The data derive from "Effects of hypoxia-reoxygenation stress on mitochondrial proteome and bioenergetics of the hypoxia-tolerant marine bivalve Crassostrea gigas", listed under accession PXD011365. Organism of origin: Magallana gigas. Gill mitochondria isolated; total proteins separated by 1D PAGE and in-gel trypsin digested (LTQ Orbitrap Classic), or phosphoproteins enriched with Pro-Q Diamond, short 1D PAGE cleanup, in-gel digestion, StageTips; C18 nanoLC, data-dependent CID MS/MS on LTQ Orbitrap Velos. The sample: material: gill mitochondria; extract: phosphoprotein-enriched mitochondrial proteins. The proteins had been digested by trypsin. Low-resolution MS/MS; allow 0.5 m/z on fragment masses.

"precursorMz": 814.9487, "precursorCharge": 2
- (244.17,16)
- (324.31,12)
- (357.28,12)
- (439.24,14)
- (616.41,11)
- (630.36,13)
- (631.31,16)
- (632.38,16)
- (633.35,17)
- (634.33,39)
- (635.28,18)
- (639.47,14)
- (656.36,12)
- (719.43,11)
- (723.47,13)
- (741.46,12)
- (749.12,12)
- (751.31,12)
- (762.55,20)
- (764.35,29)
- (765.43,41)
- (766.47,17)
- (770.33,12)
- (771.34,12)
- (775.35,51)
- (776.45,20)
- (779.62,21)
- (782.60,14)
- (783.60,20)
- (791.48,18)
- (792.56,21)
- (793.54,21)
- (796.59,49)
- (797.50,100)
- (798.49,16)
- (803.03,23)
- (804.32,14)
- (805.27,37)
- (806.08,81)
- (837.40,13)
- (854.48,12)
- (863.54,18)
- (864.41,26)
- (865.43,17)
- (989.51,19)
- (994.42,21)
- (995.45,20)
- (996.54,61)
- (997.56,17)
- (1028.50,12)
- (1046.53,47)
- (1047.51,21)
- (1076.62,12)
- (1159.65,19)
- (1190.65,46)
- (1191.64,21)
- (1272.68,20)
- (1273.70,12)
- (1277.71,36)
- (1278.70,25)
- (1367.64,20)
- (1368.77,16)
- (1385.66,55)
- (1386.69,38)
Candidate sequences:
  ENLLLGTLGM(ox)VDIPK	99%
Theoretical neutral mass: 1627.8855 Da; Mass error: -1.6 ppm; Share of listed intensity explained: 30%; Backbone bonds with an ion: 6 of 14; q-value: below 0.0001; From protein: 78 kDa glucose-regulated protein (CGI_10028173, K1S3J4); Protein positions: 471-485; Observed mass: 1627.883 Da; Residues the ladder does not order: E1-L4, G9-D12, I13-K15
Annotated peaks: 806.08 is p-H2O++, 1385.66 is y13 or b13, 775.35 is y7, 1046.53 is y10, 1047.51 is y10 iso1, 776.45 is y7 iso1, 1367.64 is b13-H2O, 1272.68 is y12 or b12, 1159.65 is y11, 989.51 is y9, 1368.77 is b13-H2O iso1, 244.17 is y2 or b2, 837.40 is b8-NH3, 723.47 is b7-H2O, 854.48 is b8, 1028.50 is y10-H2O, 357.28 is y3, 741.46 is b7